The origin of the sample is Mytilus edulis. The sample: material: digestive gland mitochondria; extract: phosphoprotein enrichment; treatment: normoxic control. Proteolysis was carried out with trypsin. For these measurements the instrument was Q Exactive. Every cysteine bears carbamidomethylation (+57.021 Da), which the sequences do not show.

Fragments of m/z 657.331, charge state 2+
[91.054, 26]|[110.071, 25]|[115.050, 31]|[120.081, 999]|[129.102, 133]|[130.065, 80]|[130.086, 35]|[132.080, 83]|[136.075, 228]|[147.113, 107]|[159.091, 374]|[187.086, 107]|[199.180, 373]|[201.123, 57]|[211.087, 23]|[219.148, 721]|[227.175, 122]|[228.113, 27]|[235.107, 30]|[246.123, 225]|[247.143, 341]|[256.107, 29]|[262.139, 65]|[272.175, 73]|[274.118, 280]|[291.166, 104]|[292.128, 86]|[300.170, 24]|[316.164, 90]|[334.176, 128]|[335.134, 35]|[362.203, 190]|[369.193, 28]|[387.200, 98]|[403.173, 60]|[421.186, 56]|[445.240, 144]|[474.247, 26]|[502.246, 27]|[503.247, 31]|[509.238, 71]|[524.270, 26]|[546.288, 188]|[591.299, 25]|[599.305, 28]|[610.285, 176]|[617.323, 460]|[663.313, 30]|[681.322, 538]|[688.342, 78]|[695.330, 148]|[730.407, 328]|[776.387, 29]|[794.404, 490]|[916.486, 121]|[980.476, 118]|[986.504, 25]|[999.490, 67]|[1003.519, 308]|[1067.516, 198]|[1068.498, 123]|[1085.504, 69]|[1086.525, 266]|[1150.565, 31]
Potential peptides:
1. VFSWLATM[Oxidation]AGSK	almost certain
Calculated mass: 1312.6486 Da
Matched intensity: 76%
Bonds covered: 9 of 11
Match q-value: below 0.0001
Order not shown by the fragments: V1-F2, G10-S11
Peak labels: 147.11: y1 | 291.17: y3 | 362.20: y4 | 509.24: y5 | 610.29: y6 | 681.32: y7 | 794.40: y8 | 980.48: y9 | 1067.52: y10 | 247.14: b2 | 334.18: b3 | 129.10: y1-H2O | 130.09: y1-NH3 | 445.24: y5-CH4SO | 546.29: y6-CH4SO | 617.32: y7-CH4SO | 663.31: y7-H2O | 730.41: y8-CH4SO | 916.49: y9-CH4SO | 1003.52: y10-CH4SO | 316.16: b3-H2O | 502.25: b4-H2O | 219.15: a2 | 235.11: int. FS | 246.12: int. SW-CO | 256.11: int. SW-H2O | 272.18: int. WL-CO | 274.12: int. SW | 300.17: int. WL | 369.19: int. SWL-H2O | 387.20: int. SWL | 403.17: int. FSW-H2O | 421.19: int. FSW | 120.08: immonium F | 159.09: immonium W